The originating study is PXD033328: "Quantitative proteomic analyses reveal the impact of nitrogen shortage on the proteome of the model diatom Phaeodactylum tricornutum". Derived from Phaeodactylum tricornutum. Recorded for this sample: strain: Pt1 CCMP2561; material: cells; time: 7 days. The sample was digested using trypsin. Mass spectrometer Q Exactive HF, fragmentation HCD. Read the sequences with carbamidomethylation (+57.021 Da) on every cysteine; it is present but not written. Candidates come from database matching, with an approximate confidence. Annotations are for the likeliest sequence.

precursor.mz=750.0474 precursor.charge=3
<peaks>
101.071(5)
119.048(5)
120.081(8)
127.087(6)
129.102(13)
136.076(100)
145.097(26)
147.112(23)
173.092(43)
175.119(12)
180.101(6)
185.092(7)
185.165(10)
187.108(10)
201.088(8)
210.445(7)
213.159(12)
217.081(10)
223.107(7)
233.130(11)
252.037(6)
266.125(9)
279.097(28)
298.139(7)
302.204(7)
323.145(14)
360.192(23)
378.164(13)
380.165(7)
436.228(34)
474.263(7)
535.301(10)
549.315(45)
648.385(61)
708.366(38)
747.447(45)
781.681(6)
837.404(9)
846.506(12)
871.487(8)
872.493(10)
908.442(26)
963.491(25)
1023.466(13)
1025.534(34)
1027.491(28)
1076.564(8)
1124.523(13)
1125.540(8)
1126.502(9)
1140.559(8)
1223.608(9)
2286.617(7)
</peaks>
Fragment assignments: 136.08 is imm. Y | 648.39 is b7 | 549.32 is b6 | 747.45 is b8 | 173.09 is internal AE-CO | 708.37 is y6 | 1025.53 is b10 | 436.23 is b5 | 279.10 is internal YD | 908.44 is y8 | 963.49 is y17 2+ | 147.11 is y1 | 323.15 is b4 | 1124.52 is y10 | 1023.47 is y9 | 129.10 is y1-H2O | 378.16 is internal VYD | 213.16 is internal IV | 217.08 is internal TD | 185.17 is internal IV-CO | 266.13 is b3 | 837.40 is y7 | 120.08 is imm. F | 201.09 is internal AE | 474.26 is y4 | 101.07 is a2
Leading candidate: GAHGIIVVYDVTDAESFNNVK, near certain
Modified residues: none
Formula: C100H154N26O33
Precursor error: +1.4 ppm
Explained intensity: 70%
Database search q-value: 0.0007
Source protein: Uncharacterized protein (PTTT1_LOCUS22837, A0A8J9S6A1)
Organism: Phaeodactylum tricornutum
Measured neutral mass: 2247.120 Da
Order not shown by the fragments: G1-H3, Y9-D10, S16-F17, N18-V20